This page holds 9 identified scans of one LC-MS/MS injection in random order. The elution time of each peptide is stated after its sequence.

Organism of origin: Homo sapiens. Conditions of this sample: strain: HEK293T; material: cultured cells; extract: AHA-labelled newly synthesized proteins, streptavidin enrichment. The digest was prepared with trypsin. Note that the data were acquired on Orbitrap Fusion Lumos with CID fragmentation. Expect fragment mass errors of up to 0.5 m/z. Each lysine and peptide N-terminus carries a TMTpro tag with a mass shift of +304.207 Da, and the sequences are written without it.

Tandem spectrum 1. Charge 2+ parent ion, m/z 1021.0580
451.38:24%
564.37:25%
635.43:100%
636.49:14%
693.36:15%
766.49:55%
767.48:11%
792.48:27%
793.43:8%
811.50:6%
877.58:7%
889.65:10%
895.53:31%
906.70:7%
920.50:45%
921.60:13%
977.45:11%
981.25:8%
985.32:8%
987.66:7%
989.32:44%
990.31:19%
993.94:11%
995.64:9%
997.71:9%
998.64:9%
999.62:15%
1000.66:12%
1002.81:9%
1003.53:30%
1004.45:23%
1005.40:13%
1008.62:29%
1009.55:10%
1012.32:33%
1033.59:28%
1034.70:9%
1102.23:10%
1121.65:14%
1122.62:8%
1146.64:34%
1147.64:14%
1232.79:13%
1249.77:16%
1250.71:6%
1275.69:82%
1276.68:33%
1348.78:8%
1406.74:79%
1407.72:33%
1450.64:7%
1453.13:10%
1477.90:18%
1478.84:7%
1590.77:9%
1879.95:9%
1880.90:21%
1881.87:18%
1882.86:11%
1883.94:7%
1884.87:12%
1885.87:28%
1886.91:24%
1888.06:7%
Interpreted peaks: 451.38 is y1, 635.43 is y3, 766.49 is y4, 895.53 is y5, 1008.62 is y6, 1121.65 is y7, 1249.77 is y8, 1348.78 is y9, 1477.90 is y10, 564.37 is b3, 693.36 is b4, 792.48 is b5, 920.50 is b6, 1033.59 is b7, 1146.64 is b8, 1275.69 is b9, 1406.74 is b10, 1590.77 is b12, 877.58 is y5-H2O, 1232.79 is y8-NH3, 1012.32 is precursor-H2O++, 636.49 is y3 M+1, 767.48 is y4 M+1, 793.43 is b5 M+1, 921.60 is b6 M+1, 1009.55 is y6 M+1, 1034.70 is b7 M+1, 1122.62 is y7 M+1, 1147.64 is b8 M+1, 1250.71 is y8 M+1, 1276.68 is b9 M+1, 1407.72 is b10 M+1, 1478.84 is y10 M+1
Peptide: GSDEVQILEMPSK
Match probability: 0.99
Not ruled out: none close
RT (min): 47.3

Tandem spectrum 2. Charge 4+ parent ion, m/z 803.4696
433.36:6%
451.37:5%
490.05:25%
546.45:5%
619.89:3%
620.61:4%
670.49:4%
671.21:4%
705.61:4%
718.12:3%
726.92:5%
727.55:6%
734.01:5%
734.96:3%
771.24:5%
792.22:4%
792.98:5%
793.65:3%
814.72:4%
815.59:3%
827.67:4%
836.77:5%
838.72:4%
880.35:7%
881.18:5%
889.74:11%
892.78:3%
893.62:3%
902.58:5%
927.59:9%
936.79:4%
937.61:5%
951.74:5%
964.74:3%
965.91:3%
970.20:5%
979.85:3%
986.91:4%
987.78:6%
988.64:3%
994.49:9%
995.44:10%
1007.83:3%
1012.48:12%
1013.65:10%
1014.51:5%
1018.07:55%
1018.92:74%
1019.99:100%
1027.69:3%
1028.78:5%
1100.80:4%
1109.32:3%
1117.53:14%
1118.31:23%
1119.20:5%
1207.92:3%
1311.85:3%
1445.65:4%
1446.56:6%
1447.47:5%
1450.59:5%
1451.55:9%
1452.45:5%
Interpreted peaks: 1012.48 is y5, 705.61 is y9++, 1117.53 is y16++, 433.36 is b1, 546.45 is b2, 490.05 is b3++, 994.49 is y5-H2O, 995.44 is y5-NH3, 927.59 is y13-H2O++
Peptide: QIKPYTLMSMVANLLYEKR
Match probability: 0.99
Not ruled out: none close
RT (min): 151.8

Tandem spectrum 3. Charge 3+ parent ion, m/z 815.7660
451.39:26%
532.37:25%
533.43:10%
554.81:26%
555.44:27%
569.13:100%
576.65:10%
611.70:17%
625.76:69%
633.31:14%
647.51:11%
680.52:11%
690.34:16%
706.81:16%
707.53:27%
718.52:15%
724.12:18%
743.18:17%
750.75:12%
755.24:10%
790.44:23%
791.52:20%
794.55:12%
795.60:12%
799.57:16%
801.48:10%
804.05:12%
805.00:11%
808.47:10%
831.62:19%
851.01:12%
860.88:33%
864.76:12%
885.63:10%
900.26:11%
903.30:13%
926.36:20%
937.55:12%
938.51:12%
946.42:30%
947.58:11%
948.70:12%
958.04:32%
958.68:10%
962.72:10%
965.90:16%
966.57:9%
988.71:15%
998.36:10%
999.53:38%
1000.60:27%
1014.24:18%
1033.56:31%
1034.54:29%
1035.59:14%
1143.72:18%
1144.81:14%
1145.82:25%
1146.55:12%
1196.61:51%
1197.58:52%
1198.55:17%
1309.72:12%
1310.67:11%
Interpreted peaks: 532.37 is y4, 647.51 is y5, 718.52 is y6, 831.62 is y7, 946.42 is y8, 1033.56 is y9, 1196.61 is y10, 1309.72 is y11, 724.12 is y12++, 680.52 is b3, 999.53 is b6, 569.13 is b7++, 625.76 is b8++, 706.81 is b9++, 864.76 is b12++, 900.26 is b13++, 1014.24 is b15++, 948.70 is b14-H2O++, 533.43 is y4 M+1, 947.58 is y8 M+1, 1000.60 is b6 M+1, 1310.67 is y11 M+1
Peptide: VLYFGDHLYSDLADLMLR
Match probability: 0.99
Not ruled out: none close
RT (min): 153.7

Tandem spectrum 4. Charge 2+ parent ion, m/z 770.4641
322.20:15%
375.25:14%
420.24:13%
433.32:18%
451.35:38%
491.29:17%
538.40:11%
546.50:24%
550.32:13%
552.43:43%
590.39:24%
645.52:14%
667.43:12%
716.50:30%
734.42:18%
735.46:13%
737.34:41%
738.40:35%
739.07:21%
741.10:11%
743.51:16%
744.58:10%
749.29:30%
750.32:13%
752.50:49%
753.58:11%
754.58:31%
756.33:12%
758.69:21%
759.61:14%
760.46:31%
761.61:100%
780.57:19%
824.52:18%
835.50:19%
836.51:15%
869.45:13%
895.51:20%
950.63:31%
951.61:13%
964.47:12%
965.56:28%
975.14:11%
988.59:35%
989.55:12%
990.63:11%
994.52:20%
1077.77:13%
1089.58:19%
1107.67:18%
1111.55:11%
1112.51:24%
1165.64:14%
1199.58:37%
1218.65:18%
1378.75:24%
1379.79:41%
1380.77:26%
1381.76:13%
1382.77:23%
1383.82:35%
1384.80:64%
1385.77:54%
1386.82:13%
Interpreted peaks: 451.35 is y1, 552.43 is y2, 667.43 is y3, 780.57 is y4, 895.51 is y5, 994.52 is y6, 1107.67 is y7, 433.32 is b1, 546.50 is b2, 645.52 is b3, 760.46 is b4, 988.59 is b6, 1089.58 is b7, 743.51 is b4-NH3, 761.61 is precursor-H2O++, 989.55 is b6 M+1
Peptide: QIVDLDTK
Match probability: 0.99
Not ruled out: none close
RT (min): 20.0

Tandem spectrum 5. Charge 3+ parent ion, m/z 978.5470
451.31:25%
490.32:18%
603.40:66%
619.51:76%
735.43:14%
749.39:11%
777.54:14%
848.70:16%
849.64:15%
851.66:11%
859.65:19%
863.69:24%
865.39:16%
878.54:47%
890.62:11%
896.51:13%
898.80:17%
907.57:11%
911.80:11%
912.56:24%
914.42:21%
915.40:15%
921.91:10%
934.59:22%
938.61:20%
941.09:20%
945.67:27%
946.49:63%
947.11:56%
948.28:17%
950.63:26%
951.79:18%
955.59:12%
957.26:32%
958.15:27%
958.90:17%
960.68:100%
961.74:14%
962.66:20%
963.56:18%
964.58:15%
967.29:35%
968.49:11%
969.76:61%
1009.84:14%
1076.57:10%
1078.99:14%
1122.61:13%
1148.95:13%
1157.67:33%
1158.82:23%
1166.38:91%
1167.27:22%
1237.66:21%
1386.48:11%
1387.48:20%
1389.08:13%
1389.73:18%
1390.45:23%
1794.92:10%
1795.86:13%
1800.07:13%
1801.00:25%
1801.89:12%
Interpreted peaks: 451.31 is y1, 777.54 is y5, 914.42 is y6, 1237.66 is y9, 912.56 is y15++, 1166.38 is y20++, 490.32 is b2, 603.40 is b3, 896.51 is b6, 946.49 is b16++, 1078.99 is b18++, 878.54 is b6-H2O, 619.51 is y3 or y9++, 1122.61 is b19++ or y8-H2O, 915.40 is y6 M+1
Peptide: NALPPVLTTVNGQSPPEHSAPAK
Match probability: 0.99
Not ruled out: none close
RT (min): 33.5

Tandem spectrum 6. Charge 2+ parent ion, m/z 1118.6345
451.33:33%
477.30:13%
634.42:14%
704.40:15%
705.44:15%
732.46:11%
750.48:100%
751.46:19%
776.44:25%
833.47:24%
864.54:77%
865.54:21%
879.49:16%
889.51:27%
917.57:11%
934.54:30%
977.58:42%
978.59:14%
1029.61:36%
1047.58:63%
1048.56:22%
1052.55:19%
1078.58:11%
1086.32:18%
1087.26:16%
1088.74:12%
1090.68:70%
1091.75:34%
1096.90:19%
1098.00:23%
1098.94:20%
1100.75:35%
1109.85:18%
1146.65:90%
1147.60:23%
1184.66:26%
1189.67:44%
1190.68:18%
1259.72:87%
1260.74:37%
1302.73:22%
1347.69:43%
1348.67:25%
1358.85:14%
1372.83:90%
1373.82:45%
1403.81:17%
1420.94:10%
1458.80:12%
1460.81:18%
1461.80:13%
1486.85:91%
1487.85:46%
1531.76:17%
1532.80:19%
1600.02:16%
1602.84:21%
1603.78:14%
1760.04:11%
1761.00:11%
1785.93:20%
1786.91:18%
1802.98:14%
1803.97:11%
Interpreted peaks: 451.33 is y1, 750.48 is y4, 864.54 is y5, 977.58 is y6, 1090.68 is y7, 1189.67 is y8, 1302.73 is y9, 1403.81 is y10, 1532.80 is y11, 1760.04 is y13, 477.30 is b2, 704.40 is b4, 833.47 is b5, 934.54 is b6, 1047.58 is b7, 1146.65 is b8, 1259.72 is b9, 1372.83 is b10, 1486.85 is b11, 1785.93 is b14, 732.46 is y4-H2O, 917.57 is b6-NH3, 1029.61 is b7-H2O, 1109.85 is precursor-H2O++, 751.46 is y4 M+1, 865.54 is y5 M+1, 978.59 is y6 M+1, 1048.56 is b7 M+1, 1091.75 is y7 M+1, 1147.60 is b8 M+1, 1190.68 is y8 M+1, 1260.74 is b9 M+1, 1373.82 is b10 M+1, 1487.85 is b11 M+1, 1761.00 is y13 M+1, 1786.91 is b14 M+1
Peptide: GDNLETLVLLNPSDK
Match probability: 0.99
Not ruled out: none close
RT (min): 77.2

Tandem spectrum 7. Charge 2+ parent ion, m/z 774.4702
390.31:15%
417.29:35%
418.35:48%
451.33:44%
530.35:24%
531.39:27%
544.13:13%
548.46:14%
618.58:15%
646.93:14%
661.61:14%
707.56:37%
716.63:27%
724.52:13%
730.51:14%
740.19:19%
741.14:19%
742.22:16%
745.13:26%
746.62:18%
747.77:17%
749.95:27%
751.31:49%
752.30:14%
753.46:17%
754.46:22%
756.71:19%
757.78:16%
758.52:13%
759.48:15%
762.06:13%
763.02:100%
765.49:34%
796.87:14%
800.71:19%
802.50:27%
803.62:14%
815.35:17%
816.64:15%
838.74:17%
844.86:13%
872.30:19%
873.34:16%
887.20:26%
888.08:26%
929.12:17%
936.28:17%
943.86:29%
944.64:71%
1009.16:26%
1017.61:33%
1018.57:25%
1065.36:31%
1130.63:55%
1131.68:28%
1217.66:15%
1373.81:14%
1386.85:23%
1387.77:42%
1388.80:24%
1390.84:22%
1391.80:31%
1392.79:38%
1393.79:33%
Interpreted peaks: 417.29 is y3, 530.35 is y4, 1017.61 is y9, 1130.63 is y10, 418.35 is b1, 531.39 is b2, 802.50 is b5, 1373.81 is b10, 390.31 is a1, 765.49 is precursor-H2O++, 803.62 is b5 M+1
Peptide: IISAISELLER
Match probability: 0.99
Not ruled out: none close
RT (min): 144.9

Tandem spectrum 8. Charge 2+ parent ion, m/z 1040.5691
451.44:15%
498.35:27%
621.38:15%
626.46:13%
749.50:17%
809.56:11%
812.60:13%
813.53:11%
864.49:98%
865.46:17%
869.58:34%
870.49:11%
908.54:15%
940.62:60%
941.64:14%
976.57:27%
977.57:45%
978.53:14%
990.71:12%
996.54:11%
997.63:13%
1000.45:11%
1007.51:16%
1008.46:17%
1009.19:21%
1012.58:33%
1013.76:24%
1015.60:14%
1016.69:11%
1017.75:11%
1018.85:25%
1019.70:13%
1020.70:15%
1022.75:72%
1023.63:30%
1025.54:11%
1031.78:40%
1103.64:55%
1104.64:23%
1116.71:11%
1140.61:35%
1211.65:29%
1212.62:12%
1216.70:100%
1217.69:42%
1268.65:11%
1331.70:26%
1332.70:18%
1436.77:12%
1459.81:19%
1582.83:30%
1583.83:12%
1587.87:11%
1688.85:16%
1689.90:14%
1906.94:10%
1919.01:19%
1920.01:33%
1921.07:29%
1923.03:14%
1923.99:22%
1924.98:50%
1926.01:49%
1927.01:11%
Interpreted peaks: 498.35 is y4, 626.46 is y5, 812.60 is y7, 869.58 is y8, 940.62 is y9, 1103.64 is y10, 1216.70 is y11, 1331.70 is y12, 1459.81 is y13, 1587.87 is y14, 1688.85 is y15, 621.38 is b3, 749.50 is b4, 864.49 is b5, 977.57 is b6, 1140.61 is b7, 1211.65 is b8, 1268.65 is b9, 1582.83 is b12, 1436.77 is b11-H2O, 1031.78 is precursor-H2O++, 865.46 is b5 M+1, 870.49 is y8 M+1, 941.64 is y9 M+1, 978.53 is b6 M+1, 1104.64 is y10 M+1, 1212.62 is b8 M+1, 1217.69 is y11 M+1, 1332.70 is y12 M+1, 1583.83 is b12 M+1, 1689.90 is y15 M+1
Peptide: STQQDIYAGSVQPILR
Match probability: 0.99
Not ruled out: none close
RT (min): 29.3

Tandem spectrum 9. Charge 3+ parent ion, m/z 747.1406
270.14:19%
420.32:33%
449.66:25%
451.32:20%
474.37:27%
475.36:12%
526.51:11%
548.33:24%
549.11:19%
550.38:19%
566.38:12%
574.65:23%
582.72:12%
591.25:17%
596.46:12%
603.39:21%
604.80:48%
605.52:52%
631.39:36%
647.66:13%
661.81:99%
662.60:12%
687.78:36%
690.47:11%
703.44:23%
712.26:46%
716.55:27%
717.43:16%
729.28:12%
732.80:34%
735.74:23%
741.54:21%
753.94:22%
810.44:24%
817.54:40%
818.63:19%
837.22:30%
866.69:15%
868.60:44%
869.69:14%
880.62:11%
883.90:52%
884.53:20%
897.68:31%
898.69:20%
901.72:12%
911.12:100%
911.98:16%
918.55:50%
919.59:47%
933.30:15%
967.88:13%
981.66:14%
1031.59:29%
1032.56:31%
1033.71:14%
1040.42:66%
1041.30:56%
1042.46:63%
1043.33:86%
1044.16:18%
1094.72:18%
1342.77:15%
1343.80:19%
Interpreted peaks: 474.37 is y4, 603.39 is y5, 716.55 is y6, 817.54 is y7, 918.55 is y8, 1031.59 is y9, 1342.77 is y12, 897.68 is b5, 449.66 is b5++, 548.33 is b7++, 604.80 is b8++, 661.81 is b9++, 712.26 is b10++, 883.90 is b13++, 933.30 is b14++, 880.62 is b5-NH3, 967.88 is b15-H2O++, 741.54 is precursor-H2O+++, 717.43 is y6 M+1, 818.63 is y7 M+1, 898.69 is b5 M+1
Peptide: RLPILPTLLTTLEVSLR
Match probability: 0.99
Not ruled out: none close
RT (min): 156.3